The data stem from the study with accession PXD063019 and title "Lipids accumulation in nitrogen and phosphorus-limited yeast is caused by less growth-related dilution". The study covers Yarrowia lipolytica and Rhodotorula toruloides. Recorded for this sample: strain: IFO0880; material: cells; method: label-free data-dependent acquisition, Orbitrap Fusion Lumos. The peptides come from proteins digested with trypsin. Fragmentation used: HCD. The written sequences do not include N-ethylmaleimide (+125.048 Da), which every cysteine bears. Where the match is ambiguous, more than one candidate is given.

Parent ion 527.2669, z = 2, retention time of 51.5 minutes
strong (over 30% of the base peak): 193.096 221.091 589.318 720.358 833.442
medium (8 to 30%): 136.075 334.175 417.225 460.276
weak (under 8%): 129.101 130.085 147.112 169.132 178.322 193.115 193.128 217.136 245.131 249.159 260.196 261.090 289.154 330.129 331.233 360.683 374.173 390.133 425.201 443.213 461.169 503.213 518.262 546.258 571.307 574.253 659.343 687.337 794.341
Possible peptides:
  GYLMEEAIK - 0.99
PTMs: none; Calculated mass: 1052.5212 Da; Precursor mass error: -1.9 ppm; Bond coverage: 7 of 8; Precursor neutral mass: 1052.519 Da; Residues whose order the peaks leave open: G1-Y2
Peak identities: 129.101: y1-H2O, 130.085: y1-NH3, 136.075: imm Y, 147.112: y1, 193.096: a2, 217.136: internal-LM-CO, 221.091: b2, 245.131: internal-LM, 260.196: y2, 261.090: internal-ME, 330.129: internal-EEA, 331.233: y3, 334.175: b3, 360.683: y6++, 374.173: internal-LME, 390.133: internal-MEE, 417.225: y7++, 443.213: internal-EEAI, 460.276: y4, 461.169: internal-MEEA, 503.213: internal-LMEE, 518.262: precursor-H2O++, 571.307: y5-H2O, 589.318: y5, 720.358: y6, 794.341: b7, 833.442: y7